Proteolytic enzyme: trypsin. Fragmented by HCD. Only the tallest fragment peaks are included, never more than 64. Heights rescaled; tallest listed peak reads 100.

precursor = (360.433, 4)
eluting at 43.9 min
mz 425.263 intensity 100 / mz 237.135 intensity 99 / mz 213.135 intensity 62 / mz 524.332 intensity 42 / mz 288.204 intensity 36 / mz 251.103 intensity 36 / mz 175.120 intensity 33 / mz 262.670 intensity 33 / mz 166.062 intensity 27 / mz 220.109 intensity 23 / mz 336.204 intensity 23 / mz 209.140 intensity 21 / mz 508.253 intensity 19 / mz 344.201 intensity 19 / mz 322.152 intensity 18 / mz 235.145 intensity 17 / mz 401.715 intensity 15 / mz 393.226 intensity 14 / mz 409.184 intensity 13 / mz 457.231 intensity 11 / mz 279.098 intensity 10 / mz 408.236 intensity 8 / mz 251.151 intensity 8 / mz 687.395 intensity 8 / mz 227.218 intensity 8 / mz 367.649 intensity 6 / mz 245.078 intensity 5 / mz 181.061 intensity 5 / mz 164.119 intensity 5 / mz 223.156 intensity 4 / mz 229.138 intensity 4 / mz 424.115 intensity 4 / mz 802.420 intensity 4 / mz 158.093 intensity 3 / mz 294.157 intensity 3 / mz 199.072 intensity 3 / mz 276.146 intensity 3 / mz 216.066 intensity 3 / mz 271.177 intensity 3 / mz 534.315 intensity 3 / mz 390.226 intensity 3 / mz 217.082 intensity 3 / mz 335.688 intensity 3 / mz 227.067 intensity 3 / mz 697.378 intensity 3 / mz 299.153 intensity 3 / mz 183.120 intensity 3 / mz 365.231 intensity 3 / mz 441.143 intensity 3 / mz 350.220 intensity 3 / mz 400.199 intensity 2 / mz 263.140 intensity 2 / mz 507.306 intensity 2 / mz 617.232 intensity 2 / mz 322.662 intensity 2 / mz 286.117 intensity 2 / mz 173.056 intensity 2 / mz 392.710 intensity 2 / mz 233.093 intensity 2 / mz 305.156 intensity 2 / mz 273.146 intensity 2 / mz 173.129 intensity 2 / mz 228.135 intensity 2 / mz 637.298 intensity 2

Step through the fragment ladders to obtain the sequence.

For precursor m/z 360.433 and charge 4+: neutral mass 1437.703 Da.

y ions: C-terminus first, starting mass water plus a proton (19.018):
y1 175.120: +156.102 = R
y2 288.204: +113.084 = L/I
y3 425.263: +137.059 = H
y4 524.332: +99.069 = V
y5 687.395: +163.063 = Y
y6 802.420: +115.025 = D
Delta mass, final y ion to intact peptide (MH+): 636.29 = a gap, left open

Starting from a proton (1.007), the b series reads from the N-terminus:
b2 237.135: +236.128 = perhaps H + V (order unknown)
b3 336.204: +99.069 = V
b4 393.226: +57.022 = G
b5 508.253: +115.027 = D
b6 637.298: +129.045 = E

Result: [236.128 Da]VGDEDYVHLR, incomplete where a mass is shown. Read L as L or I.

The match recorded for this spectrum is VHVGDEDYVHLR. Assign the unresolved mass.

- VH: calculated 236.127, observed 236.128
The whole peptide comes to 1437.700 Da, against 1437.703 measured.

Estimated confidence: 0.99
Ion assignments:
158.093  y1-NH3
173.056  GD internal
175.120  y1
209.140  a2
213.135  y3++
217.082  DE-CO internal
223.156  HL-CO internal
227.067  DE-H2O internal
235.145  YV-CO internal
237.135  b2
245.078  DE internal
251.103  DY-CO internal
251.151  HL internal
262.670  y4++
263.140  YV internal
271.177  y2-NH3
279.098  DY internal
288.204  y2
294.157  HVG internal
335.688  y5-NH3++
336.204  b3
344.201  y5++
350.220  VHL internal
365.231  a4
392.710  y6-H2O++
393.226  b4
400.199  YVH internal
401.715  y6++
408.236  y3-NH3
409.184  HVGD internal
425.263  y3
457.231  y7-H2O++
507.306  y4-NH3
508.253  b5
524.332  y4
637.298  b6
687.395  y5
802.420  y6